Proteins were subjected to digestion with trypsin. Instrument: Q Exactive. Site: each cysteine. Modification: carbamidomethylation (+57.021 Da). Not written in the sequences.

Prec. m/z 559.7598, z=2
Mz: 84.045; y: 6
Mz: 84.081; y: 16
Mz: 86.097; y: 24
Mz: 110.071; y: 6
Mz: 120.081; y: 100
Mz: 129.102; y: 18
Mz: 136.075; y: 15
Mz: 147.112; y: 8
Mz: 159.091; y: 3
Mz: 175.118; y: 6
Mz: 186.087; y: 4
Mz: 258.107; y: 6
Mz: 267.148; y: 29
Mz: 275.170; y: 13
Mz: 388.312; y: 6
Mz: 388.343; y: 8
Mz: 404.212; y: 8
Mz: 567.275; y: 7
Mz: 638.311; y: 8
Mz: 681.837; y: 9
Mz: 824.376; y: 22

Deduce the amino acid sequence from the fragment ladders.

For precursor m/z 559.7598 and charge 2+: neutral mass 1117.505 Da.

y series (read from the C-terminus; start 19.018, water plus a proton):
y1 147.112: +128.094 = K
y ion 275.170: +128.058 = a gap, perhaps Q, or A + G
y ion 404.212: +129.042 = E
y ion 567.275: +163.063 = Y
y ion 638.311: +71.036 = A
y ion 824.376: +186.065 = a gap, perhaps W, or A + D, or E + G
Last y -> MH+ (whole peptide): 294.14 = tentatively F + F

The steps fix [294.14][186.065]AYE[128.058]K, where a mass stands for residues that they leave open.

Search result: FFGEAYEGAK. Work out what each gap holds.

- FF: calculated 294.137, observed 294.14
- GE: calculated 186.064, observed 186.065
- GA: calculated 128.059, observed 128.058
The peptide's calculated mass is 1117.508 Da.

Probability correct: 0.99
Peaks accounted for: y1 (147.112), y3 (275.170), y4 (404.212), y5 (567.275), y6 (638.311), y8 (824.376), y1-H2O (129.102), a2 (267.148), internal-GEA (258.107), imm E-H2O (84.045), imm K-NH3 (84.081), imm F (120.081), imm Y (136.075)